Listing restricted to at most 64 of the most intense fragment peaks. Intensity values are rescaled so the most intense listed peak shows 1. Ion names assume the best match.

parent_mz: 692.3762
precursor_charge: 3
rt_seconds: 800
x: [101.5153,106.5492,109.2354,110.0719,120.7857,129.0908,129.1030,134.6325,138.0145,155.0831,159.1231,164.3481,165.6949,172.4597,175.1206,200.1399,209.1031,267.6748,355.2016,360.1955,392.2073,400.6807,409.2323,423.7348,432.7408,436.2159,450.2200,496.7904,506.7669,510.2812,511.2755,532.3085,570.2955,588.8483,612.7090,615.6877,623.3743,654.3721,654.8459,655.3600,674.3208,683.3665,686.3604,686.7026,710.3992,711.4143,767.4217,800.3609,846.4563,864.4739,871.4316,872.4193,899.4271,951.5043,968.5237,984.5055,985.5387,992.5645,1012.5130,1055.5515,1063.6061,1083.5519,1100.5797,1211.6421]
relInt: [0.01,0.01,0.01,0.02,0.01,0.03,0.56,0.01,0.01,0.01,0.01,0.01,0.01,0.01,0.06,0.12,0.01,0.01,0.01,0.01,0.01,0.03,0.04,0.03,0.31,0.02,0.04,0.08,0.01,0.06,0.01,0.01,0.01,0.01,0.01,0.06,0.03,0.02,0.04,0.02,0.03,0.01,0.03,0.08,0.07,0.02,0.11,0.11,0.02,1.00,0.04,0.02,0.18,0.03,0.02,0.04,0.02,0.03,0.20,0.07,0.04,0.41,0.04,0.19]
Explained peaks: {"imm(H)": 110.0719, "int. PG": 155.0831, "y1": 175.1206, "int. AK": 200.1399, "int. PGSI": 355.2016, "y3-NH3": 392.2073, "b7++": 400.6807, "y3": 409.2323, "y8-H2O++": 423.7348, "y8++": 432.7408, "b8++": 450.2200, "y9++": 496.7904, "b9++": 506.7669, "y4": 510.2812, "y10++": 532.3085, "y11++": 588.8483, "y17+++": 615.6877, "y5": 623.3743, "b12++": 654.8459, "b13++": 683.3665, "precursor-H2O+++": 686.3604, "precursor-NH3+++": 686.7026, "y6": 710.3992, "y7": 767.4217, "b7": 800.3609, "y8-H2O": 846.4563, "y8": 864.4739, "a8": 871.4316, "b8": 899.4271, "y9": 992.5645, "b9": 1012.5130, "a10": 1055.5515, "y10": 1063.6061, "b10": 1083.5519, "b11": 1211.6421}
First choice: DDVERGQVLAKPGSITPHR
Est. probability: 0.99
Mods: none
Chemical formula: C88H147N29O29
Share of listed intensity explained: 77%
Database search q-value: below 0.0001
Order taken from the database: V3-Q7, P17-H18

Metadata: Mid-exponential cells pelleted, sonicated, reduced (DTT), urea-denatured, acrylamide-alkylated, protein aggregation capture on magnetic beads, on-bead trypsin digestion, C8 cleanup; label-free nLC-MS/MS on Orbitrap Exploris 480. Experimental condition: material: cells; genotype: wild type; treatment: electron donor: ethanol; dose: 20 mM; medium: sulfate basal medium with cobalt and vitamin B12; time: mid-exponential phase. Proteolysis was carried out with trypsin. Instrument = Orbitrap Exploris 480; fragmentation = HCD.